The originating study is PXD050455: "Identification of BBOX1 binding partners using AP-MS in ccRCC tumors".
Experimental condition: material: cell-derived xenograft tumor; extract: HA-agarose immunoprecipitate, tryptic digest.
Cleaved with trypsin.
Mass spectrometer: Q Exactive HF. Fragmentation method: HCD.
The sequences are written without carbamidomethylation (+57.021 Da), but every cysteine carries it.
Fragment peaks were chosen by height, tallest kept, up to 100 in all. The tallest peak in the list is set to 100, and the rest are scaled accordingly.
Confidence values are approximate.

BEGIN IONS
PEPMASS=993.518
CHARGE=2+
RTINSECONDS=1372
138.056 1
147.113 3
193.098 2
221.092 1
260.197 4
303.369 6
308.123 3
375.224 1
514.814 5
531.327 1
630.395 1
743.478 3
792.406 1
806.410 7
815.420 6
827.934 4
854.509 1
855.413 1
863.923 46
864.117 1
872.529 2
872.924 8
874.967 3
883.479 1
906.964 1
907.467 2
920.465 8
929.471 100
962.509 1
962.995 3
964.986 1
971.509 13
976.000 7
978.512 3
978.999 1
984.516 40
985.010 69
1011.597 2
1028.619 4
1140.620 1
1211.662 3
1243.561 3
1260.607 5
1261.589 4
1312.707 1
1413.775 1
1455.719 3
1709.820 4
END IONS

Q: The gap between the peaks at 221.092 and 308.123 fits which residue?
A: The difference is 87.031, which corresponds to serine (S), residue mass 87.032.

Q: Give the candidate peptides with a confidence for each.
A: GYSFTTTAEREIVRDIK
P(correct): 0.99

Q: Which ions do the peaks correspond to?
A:
| m/z | ion |
|---|---|
| 147.113 | y1 |
| 260.197 | y2 |
| 375.224 | y3 |
| 531.327 | y4 |
| 630.395 | y5 |
| 743.478 | y6 |
| 872.529 | y7 |
| 1028.619 | y8 |
| 514.814 | y8++ |
| 883.479 | y15++ |
| 221.092 | b2 |
| 308.123 | b3 |
| 1243.561 | b11 |
| 1455.719 | b13 |
| 806.410 | b14++ |
| 863.923 | b15++ |
| 920.465 | b16++ |
| 854.509 | y7-H2O |
| 1011.597 | y8-NH3 |
| 1211.662 | y10-NH3 |
| 1413.775 | y12-NH3 |
| 874.967 | y15-NH3++ |
| 1709.820 | b15-NH3 |
| 855.413 | b15-NH3++ |
| 193.098 | a2 |
| 984.516 | precursor-H2O++ |
| 985.010 | precursor-NH3++ |

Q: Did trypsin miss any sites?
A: The count is 2, after R10 and R14.

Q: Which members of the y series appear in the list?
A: y1, y2, y3, y4, y5, y6, y7, y8 and y15.

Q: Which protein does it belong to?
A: Actin, cytoplasmic 2 (ACTG1, P63261), residues 197 to 213; it is shared, with other genes numbering 1.

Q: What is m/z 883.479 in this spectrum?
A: The m/z 883.479 peak is y15++, meaning the last 15 residues (SFTTTAEREIVRDIK), charge 2+.